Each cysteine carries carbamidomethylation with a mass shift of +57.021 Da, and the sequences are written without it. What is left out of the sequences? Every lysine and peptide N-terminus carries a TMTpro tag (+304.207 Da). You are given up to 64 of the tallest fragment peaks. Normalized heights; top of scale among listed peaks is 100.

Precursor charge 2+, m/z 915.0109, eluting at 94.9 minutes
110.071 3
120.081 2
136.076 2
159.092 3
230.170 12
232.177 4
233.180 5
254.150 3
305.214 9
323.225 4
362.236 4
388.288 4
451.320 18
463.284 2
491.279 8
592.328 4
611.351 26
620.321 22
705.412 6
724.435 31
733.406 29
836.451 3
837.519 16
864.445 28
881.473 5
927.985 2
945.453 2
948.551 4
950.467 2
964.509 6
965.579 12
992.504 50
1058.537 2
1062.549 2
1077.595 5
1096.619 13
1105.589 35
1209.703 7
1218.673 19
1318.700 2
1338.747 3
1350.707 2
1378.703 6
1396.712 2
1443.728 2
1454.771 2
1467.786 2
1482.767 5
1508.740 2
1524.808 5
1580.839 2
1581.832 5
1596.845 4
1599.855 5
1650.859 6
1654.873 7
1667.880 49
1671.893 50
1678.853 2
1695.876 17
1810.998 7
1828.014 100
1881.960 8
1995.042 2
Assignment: GEELMQILCK
Certainty: 99%
Explained intensity: 52% | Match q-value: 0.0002 | Source protein: CD34 antigen (Predicted) (Cd34, A0A0G2K983) | Position in protein: 208-217 | Species: Rattus norvegicus | Precursor neutral mass: 1828.007 Da
Labelled peaks: {"intact tag": 305.214, "b1": 362.236, "y1": 451.320, "a2": 463.284, "b2": 491.279, "a3": 592.328, "y2": 611.351, "b3": 620.321, "a4": 705.412, "y3": 724.435, "b4": 733.406, "a5": 836.451, "y4": 837.519, "b5": 864.445, "y5-NH3": 948.551, "a6": 964.509, "y5": 965.579, "b6": 992.504, "a7": 1077.595, "y6": 1096.619, "b7": 1105.589, "y7": 1209.703, "b8": 1218.673, "y8": 1338.747, "a9": 1350.707, "b9": 1378.703, "y9": 1467.786}

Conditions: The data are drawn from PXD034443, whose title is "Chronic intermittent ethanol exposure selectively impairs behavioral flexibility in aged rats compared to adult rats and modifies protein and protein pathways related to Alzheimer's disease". The sample was taken from Rattus norvegicus. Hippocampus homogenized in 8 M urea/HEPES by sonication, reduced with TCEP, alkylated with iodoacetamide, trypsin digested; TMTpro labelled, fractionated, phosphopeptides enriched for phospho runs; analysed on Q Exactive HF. The proteins had been digested by trypsin. The measurements were made on Q Exactive HF.